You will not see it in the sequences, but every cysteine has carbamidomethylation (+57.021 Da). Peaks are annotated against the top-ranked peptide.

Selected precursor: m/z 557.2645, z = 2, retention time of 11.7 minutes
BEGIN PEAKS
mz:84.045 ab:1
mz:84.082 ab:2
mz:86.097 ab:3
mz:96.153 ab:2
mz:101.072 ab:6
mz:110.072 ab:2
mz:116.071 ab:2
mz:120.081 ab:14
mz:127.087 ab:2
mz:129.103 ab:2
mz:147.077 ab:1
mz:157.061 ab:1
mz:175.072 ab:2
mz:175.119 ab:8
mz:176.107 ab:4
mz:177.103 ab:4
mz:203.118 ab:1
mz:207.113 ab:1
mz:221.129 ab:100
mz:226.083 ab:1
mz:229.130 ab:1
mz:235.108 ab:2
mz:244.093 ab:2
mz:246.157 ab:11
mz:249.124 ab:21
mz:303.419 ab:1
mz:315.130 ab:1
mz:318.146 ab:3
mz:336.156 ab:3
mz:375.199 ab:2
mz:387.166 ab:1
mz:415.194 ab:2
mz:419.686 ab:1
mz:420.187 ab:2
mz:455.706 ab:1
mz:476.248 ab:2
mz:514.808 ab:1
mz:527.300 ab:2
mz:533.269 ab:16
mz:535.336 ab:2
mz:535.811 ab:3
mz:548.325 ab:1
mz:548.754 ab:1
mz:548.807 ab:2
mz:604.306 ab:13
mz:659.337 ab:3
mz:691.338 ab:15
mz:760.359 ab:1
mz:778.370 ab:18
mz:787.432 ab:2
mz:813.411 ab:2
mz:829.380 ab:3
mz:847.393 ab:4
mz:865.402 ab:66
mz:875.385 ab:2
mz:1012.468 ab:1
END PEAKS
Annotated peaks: y1 at 175.119, y2 at 246.157, y3 at 375.199, y4 at 476.248, y5 at 533.269, y6 at 604.306, y7 at 691.338, y8 at 778.370, y9 at 865.402, y10 at 1012.468, b2 at 249.124, b3 at 336.156, y2-NH3 at 229.130, y8-H2O at 760.359, y9-H2O at 847.393, b3-H2O at 318.146, a2 at 221.129, precursor-NH3^2 at 548.754, int. SS-CO at 147.077, int. SS-H2O at 157.061, int. SS at 175.072, int. FS-CO at 207.113, int. FS at 235.108, Imm-E-H2O at 84.045, Imm-F at 120.081
Best candidate: TFSSSAGTEAR
P(correct): 99%
Next best: nothing close
Elemental formula: C45H72N14O19
Precursor mass error: +4.2 ppm
Matched intensity: 83%
Backbone bonds with an ion: 10 of 10
Protein match: Tetratricopeptide repeat protein (NITINOP_0023, A0A0S4KP97)
Location: 33-43
Organism: Candidatus Nitrospira
Observed mass: 1112.514 Da
Residues whose order the peaks leave open: none

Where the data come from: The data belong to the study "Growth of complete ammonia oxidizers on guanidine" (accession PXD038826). Sample source (organism): Candidatus Nitrospira inopinata. The proteins were cleaved with trypsin. Fragment spectra were generated by HCD and measured on Q Exactive HF.